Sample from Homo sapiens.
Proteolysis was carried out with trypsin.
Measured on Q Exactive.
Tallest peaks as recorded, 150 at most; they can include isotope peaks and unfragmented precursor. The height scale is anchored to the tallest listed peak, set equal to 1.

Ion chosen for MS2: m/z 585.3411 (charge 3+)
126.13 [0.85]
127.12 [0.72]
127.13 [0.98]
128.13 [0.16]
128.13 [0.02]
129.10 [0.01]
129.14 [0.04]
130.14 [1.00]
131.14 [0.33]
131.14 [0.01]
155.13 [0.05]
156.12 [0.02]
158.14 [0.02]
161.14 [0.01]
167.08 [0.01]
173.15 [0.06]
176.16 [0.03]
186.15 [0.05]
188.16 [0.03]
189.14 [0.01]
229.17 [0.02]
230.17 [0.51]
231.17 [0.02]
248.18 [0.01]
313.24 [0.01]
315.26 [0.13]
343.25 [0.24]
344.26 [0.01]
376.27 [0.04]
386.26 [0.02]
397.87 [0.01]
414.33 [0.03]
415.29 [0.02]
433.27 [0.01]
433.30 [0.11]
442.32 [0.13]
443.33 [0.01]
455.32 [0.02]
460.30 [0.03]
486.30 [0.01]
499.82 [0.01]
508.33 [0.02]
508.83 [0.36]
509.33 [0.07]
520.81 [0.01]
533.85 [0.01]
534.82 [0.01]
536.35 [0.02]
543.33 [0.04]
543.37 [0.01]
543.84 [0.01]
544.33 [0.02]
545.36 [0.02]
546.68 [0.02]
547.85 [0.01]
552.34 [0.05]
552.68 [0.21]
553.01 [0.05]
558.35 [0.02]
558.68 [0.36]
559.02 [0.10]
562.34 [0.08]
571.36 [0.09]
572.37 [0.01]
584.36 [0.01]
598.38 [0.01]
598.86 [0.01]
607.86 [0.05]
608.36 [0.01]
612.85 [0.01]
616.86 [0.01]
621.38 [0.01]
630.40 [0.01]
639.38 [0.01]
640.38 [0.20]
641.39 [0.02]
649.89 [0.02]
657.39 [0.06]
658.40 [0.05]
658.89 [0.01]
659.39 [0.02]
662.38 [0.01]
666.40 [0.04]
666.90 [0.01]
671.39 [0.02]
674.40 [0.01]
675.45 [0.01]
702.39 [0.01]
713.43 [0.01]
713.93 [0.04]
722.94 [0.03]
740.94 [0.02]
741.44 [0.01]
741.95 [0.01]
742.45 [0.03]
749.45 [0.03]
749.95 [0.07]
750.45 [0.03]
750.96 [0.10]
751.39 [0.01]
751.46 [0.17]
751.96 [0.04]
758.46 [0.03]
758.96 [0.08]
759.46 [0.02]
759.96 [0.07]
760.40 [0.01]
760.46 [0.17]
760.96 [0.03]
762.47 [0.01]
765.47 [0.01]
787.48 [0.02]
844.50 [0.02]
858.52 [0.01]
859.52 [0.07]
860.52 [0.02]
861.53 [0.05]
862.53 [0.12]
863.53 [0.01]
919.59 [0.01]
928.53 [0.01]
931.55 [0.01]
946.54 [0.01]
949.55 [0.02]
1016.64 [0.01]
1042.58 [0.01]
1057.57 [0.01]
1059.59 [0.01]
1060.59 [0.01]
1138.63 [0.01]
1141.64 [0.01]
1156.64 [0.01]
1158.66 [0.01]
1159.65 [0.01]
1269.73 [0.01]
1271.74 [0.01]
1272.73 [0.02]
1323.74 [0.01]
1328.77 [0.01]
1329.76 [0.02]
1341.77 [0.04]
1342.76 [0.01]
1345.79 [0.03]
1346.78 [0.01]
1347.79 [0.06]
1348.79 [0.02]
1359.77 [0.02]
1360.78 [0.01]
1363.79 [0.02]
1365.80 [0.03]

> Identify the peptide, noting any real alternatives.
[+229.1629]-LVES[+79.9663]PK[+229.1629]EGK[+229.1629]
Probability correct: 0.99

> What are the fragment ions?
reporter ion 130.14
reporter ion 127.13
reporter ion 126.13
reporter ion 127.12
tag ion 230.17
y5^2+ 508.83
reporter ion 131.14
b1 343.25
prec-98^3+ 552.68
b4-98 640.38
reporter ion 128.13
b2 442.32
a1 315.26
y2 433.30
b3 571.36
y3 562.34
y5^2+ isotope 509.33
y8-98^2+ 657.39
prec-98^3+ isotope 553.01
y7-98^2+ 607.86
reporter ion 129.14
y6-98^2+ 543.33
y1 376.27
y4^2+ 460.30
a2 414.33
y3-18 544.33
b4-98 isotope 641.39
reporter ion 128.13
y2-18 415.29
tag ion isotope 231.17
b2 isotope 443.33
reporter ion 131.14
b3 isotope 572.37
b6-98^2+ 547.85
a3 543.37
y5-18^2+ 499.82
b1 isotope 344.26
y6-98^2+ isotope 543.84
int(PK[+229.1629]E) 584.36
y7-98^2+ isotope 608.36
y4 919.59

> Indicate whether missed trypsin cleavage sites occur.
Missed after K6; count 1.

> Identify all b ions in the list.
b1, b2 and b3.

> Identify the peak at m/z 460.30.
Identity of m/z 460.30: y4^2+ - the last 4 residues (KEGK), charge 2+.

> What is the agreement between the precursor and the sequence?
Error +1.1 ppm vs. calculated m/z 585.3405.